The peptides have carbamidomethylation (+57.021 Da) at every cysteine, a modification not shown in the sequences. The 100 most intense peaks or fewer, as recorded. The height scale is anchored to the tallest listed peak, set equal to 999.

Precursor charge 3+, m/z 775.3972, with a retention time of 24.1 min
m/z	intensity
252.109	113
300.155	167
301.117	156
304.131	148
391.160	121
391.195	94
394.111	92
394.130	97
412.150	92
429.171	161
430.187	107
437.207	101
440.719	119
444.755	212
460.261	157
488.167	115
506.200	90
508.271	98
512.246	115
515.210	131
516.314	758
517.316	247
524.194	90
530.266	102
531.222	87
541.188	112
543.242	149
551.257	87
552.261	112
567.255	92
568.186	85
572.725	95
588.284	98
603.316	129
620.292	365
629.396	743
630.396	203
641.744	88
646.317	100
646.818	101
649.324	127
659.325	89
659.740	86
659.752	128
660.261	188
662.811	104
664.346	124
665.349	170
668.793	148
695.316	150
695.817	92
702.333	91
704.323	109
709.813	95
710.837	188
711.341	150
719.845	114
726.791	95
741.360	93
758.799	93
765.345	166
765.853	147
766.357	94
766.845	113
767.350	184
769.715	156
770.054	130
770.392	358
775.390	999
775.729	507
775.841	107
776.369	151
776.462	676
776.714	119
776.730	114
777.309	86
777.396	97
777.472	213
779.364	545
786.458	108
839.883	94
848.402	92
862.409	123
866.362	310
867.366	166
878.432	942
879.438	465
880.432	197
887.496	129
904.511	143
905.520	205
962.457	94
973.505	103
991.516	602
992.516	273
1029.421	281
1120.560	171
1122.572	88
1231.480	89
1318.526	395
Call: LGEHNIDVLEGNEQFINAAKI - confident, 99%
Chemical formula: C102H162N28O34 | Monoisotopic mass: 2323.1808 Da | Backbone bonds with an ion: 12 of 20 | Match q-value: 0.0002 | Neutral mass: 2323.170 Da | Order not fixed by the main ion series: L1-E3, G11-N12, Q14-F15, N17-I21
Labelled peaks:
300.155: b3
429.171: GNEQ internal
437.207: b4
516.314: y5
517.316: y5 M+1
551.257: b5
552.261: b10-NH3 2+
629.396: y6
630.396: y6 M+1
646.317: b12 2+
646.818: b12 2+ M+1
664.346: b6
702.333: b13-NH3 2+
710.837: b13 2+
711.341: b13 2+ M+1
769.715: precursor-NH3 3+
770.054: precursor-NH3 3+ M+1
779.364: b7
839.883: b15-NH3 2+
848.402: b15 2+
878.432: b8
879.438: b8 M+1
887.496: y8-NH3
904.511: y8
973.505: b9-H2O
991.516: b9
992.516: b9 M+1
1120.560: b10

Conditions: Species: Homo sapiens. The sample: strain: NCI-H295R; treatment: control IgG pull-down; extract: immunoprecipitation. Protease for the digest: trypsin. Acquired on Bruker Daltonics timsTOF series.